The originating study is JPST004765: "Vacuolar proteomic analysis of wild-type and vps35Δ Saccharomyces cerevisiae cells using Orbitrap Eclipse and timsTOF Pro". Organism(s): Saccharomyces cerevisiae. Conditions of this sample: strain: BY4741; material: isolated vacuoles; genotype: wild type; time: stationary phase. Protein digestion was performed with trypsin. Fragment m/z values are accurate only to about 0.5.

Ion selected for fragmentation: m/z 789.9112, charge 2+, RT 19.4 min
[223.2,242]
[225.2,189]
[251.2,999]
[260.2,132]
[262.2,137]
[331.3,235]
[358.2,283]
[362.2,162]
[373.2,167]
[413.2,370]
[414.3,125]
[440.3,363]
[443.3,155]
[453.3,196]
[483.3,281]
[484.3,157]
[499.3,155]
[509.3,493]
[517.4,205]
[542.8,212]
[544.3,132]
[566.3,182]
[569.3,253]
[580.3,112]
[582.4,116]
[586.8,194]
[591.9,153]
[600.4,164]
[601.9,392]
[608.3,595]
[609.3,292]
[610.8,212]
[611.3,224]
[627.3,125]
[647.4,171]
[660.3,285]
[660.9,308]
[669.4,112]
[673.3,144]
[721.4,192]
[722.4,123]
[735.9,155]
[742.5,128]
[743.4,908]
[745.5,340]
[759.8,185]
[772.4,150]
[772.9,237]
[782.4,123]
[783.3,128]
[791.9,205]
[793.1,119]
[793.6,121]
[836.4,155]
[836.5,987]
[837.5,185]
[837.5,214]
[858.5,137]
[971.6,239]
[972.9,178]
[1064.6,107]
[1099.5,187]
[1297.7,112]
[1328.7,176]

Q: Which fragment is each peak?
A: 251.2: b_2; 836.5: b_7; 743.4: y_6; 608.3: b_5; 509.3: b_4; 609.3: b_5 isotope; 223.2: a_2; 971.6: y_8; 331.3: y_3; 517.4: y_4; 721.4: b_6; 837.5: b_7 isotope; 1328.7: y_11; 600.4: y_10++; 362.2: b_3-H2O; 499.3: y_4-H2O; 858.5: y_7; 260.2: y_2; 580.3: a_5

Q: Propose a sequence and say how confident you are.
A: HIEEVLDPEWALK (prob. 0.99)

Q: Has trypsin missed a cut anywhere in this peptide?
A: No site was missed.

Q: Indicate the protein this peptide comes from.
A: Glutathione hydrolase proenzyme (ECM38, Q05902), residues 423 to 435.

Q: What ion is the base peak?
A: mz=251.2; ion=b_2; description=the first 2 residues (HI), charge 1+